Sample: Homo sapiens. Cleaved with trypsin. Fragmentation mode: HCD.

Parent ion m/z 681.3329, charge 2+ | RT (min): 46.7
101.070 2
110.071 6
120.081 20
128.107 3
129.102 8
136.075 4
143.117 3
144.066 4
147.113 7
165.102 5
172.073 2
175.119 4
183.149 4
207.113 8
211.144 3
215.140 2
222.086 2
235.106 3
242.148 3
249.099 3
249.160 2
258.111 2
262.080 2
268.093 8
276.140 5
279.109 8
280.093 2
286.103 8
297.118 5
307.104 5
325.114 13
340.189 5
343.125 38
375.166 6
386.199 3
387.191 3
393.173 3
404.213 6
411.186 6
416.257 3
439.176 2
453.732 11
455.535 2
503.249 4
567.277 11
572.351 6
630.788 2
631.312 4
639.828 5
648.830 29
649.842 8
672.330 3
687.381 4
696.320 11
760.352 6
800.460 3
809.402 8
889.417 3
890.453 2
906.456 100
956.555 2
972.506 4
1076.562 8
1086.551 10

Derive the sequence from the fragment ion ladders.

The precursor at m/z 681.3329, charge 2+, has a neutral mass of 1360.651 Da.

Here is the y series, read from the C-terminus and starting from water plus a proton (19.018):
y1 147.113: +128.095 = K
y3 404.213: +257.100 = possibly A + W, or C(+57.02) + P, or E + Q (order not shown)
y4 567.277: +163.064 = Y
y5 696.320: +129.043 = E
y6 809.402: +113.082 = L/I
y7 906.456: +97.054 = P
y9 1076.562: +170.106 = possibly A + V, or G + L/I (order not shown)
From: last y ion; to: whole peptide (MH+); difference: 285.10 = a gap, not read here

Beginning at a proton (1.007), read the b ions from the N-terminus:
b? 286.103: +285.096 = a gap, not read here
b? 343.125: +57.022 = G

The complement of y 906.456 lies 113.08 from b 343.125: L/I

So far the sequence reads [gap 285.096]GLPLEY[gap 257.100]K, with masses in place of the unread parts. Mass does not tell L from I, so L stands for either.

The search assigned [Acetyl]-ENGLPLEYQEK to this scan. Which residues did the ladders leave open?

The gap of 285.096 is [Acetyl]-EN, calculated 285.096.
The gap of 257.100 is QE, calculated 257.101.
Its calculated mass is 1360.651 Da, and the precursor gives 1360.651.

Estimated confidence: 99%
Peak annotations: 147.113 y_1, 404.213 y_3, 567.277 y_4, 696.320 y_5, 809.402 y_6, 906.456 y_7, 453.732 y_7^2+, 1076.562 y_9, 286.103 b_2, 343.125 b_3, 129.102 y_1-H2O, 386.199 y_3-H2O, 387.191 y_3-NH3, 268.093 b_2-H2O, 325.114 b_3-H2O, 144.066 a_1, 258.111 a_2, 672.330 p-H2O^2+, 172.073 int NG, 183.149 int LP-CO, 211.144 int LP, 340.189 int PLE, 503.249 int PLEY, 631.312 int PLEYQ, 760.352 int PLEYQE, 101.070 imm(Q), 136.075 imm(Y)